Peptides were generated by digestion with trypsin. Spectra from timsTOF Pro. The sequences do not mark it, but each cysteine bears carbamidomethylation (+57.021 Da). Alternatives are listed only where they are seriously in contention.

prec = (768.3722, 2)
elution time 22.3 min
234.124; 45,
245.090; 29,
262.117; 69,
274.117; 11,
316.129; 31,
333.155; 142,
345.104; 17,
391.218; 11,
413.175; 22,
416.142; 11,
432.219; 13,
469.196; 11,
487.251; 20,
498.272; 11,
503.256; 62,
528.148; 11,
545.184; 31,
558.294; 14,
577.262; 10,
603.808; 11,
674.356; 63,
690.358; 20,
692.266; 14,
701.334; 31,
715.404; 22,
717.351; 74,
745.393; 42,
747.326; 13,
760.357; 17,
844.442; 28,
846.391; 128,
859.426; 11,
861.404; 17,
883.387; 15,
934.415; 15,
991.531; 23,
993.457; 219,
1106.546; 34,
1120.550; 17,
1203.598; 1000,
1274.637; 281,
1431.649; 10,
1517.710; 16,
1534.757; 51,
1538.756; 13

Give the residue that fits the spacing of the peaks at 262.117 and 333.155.
The spacing of 71.038 matches alanine (A), whose residue mass is 71.037.

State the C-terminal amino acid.
R = arginine.

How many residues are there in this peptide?
It has 13 residues.

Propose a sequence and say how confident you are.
{"NFAPIFEDVAQER": "99%"}

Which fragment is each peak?
a2 234.124
b2-NH3 245.090
b2 262.117
b3-NH3 316.129
b3 333.155
y3 432.219
PIFE internal 487.251
y4 503.256
b6 690.358
y6 717.351
y7 846.391
y8 993.457
y9 1106.546
y10 1203.598
y11 1274.637

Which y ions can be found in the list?
y3, y4, y6, y7, y8, y9, y10 and y11.

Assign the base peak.
It is y10 at m/z 1203.598: the last 10 residues (PIFEDVAQER), charge 1+.

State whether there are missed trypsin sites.
The peptide contains none.